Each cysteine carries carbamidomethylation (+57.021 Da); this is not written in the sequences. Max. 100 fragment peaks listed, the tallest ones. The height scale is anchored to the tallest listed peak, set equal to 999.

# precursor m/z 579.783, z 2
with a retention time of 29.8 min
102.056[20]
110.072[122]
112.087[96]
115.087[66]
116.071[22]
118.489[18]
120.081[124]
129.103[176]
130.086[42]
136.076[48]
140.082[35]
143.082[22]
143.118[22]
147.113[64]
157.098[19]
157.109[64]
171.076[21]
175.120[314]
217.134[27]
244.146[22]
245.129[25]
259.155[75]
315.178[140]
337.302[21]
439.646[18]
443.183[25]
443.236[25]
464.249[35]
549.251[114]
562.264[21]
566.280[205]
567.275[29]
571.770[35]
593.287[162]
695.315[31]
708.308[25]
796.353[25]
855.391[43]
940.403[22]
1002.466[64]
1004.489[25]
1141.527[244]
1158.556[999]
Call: RFFDETSTR
Conf.: very high
Bonds covered: 7 of 8
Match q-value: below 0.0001
Neutral mass: 1157.551 Da
Peaks accounted for: 102.056 -> Imm-E | 112.087 -> Imm-R-NH3 | 120.081 -> Imm-F | 157.109 -> y1-H2O | 175.120 -> y1 | 464.249 -> y4 | 549.251 -> b4-NH3 | 566.280 -> b4 | 593.287 -> y5 | 695.315 -> b5 | 708.308 -> y6 | 796.353 -> b6 | 855.391 -> y7 | 1002.466 -> y8 | 1158.556 -> precursor

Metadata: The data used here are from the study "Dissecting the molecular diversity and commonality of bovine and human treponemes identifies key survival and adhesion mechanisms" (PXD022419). Digestion of the proteins employed trypsin. Recorded on Q Exactive.